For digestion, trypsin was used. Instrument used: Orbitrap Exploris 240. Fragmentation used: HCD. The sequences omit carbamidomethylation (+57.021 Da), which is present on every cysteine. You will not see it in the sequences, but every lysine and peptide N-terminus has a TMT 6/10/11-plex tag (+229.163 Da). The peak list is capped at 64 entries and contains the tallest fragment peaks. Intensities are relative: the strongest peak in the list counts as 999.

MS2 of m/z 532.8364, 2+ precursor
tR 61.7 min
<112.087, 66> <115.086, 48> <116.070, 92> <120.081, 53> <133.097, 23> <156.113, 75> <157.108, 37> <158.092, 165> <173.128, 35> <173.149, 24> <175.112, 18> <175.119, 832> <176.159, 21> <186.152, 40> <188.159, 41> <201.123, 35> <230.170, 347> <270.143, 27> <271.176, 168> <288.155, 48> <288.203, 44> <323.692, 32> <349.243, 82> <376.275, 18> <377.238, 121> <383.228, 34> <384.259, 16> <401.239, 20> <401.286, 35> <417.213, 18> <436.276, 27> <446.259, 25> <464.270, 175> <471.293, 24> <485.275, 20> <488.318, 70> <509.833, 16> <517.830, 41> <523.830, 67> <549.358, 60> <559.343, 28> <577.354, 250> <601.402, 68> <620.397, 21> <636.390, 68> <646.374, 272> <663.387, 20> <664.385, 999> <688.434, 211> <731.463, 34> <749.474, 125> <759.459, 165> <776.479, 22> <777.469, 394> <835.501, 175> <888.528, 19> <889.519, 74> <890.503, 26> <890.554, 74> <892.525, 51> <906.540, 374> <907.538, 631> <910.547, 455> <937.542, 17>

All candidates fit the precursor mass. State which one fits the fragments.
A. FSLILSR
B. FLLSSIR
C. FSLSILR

C, that is, FSLSILR.

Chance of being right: 99%
Peak assignments: y1 at 175.119; y2 at 288.203; y3 at 401.286; y4 at 488.318; y5 at 601.402; y6 at 688.434; b1 at 377.238; b2 at 464.270; b3 at 577.354; b4 at 664.385; b5 at 777.469; b6 at 890.554; y1-H2O at 157.108; y1-NH3 at 158.092; y2-NH3 at 271.176; y3-NH3 at 384.259; y4-NH3 at 471.293; b2-H2O at 446.259; b3-H2O at 559.343; b4-H2O at 646.374; b5-H2O at 759.459; a1 at 349.243; a2 at 436.276; a3 at 549.358; a4 at 636.390; a5 at 749.474; precursor-H2O²⁺ at 523.830; SL-CO internal at 173.128; SL internal at 201.123; SLS-H2O internal at 270.143; SLS internal at 288.155; SLSI internal at 401.239; imm. R-NH3 at 112.087; imm. F at 120.081; cleaved tag at 230.170